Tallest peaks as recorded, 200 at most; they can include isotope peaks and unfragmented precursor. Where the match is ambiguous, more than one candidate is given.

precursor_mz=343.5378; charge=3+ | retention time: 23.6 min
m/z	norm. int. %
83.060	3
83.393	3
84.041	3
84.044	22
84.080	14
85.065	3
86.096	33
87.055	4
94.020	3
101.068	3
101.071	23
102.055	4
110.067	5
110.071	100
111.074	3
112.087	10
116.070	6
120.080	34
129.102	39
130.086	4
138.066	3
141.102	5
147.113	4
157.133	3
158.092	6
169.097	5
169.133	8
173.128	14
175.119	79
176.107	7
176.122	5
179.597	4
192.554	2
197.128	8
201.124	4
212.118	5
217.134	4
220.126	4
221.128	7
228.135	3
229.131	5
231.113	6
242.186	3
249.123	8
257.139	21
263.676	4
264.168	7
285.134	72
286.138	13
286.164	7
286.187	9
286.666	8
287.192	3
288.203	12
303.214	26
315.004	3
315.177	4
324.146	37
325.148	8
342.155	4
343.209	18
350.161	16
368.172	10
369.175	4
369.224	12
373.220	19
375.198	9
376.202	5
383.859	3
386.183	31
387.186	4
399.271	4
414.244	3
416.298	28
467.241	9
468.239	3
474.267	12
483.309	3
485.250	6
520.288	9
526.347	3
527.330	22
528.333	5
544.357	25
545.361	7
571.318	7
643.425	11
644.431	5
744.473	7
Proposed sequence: HFTVQLKR (high)
Monoisotopic mass: 1027.5927 Da | Error: -1.1 ppm | Explained intensity: 67% | Bonds covered: 6 of 7 | Order taken from the database: H1-F2
Peaks accounted for:
- Imm-Q-NH3, 84.044
- Imm-K-NH3, 84.080
- Imm-L/I, 86.096
- Imm-Q, 101.071
- Imm-H, 110.071
- Imm-H isotope, 111.074
- Imm-R-NH3, 112.087
- Imm-F, 120.080
- y1-NH3, 158.092
- int(TV-CO), 173.128
- y1, 175.119
- y1 isotope, 176.122
- int(TV), 201.124
- int(FT-CO), 221.128
- int(VQ), 228.135
- int(FT-H2O), 231.113
- int(LK), 242.186
- int(FT), 249.123
- a2, 257.139
- y4-NH3++, 264.168
- b2, 285.134
- b2 isotope, 286.138
- y2-NH3, 286.187
- y2-NH3 isotope, 287.192
- y2, 303.214
- b3-H2O, 368.172
- b3-H2O isotope, 369.175
- b3, 386.183
- b3 isotope, 387.186
- y3-NH3, 399.271
- y3, 416.298
- b4-H2O, 467.241
- b4, 485.250
- y4-H2O, 526.347
- y4-NH3, 527.330
- y4-NH3 isotope, 528.333
- y4, 544.357
- y4 isotope, 545.361
- y5, 643.425
- y5 isotope, 644.431
- y6, 744.473

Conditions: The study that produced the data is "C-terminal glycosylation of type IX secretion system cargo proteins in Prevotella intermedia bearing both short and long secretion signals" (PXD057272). The biological material was derived from Prevotella intermedia ATCC 25611 = DSM 20706. The sample: strain: ATCC 25611; medium: brain-heart infusion and tryptic soy broth with hemin, vitamin K and cysteine; time: 24 h growth. Enzyme used for proteolysis: trypsin. The data come from Orbitrap Fusion Lumos.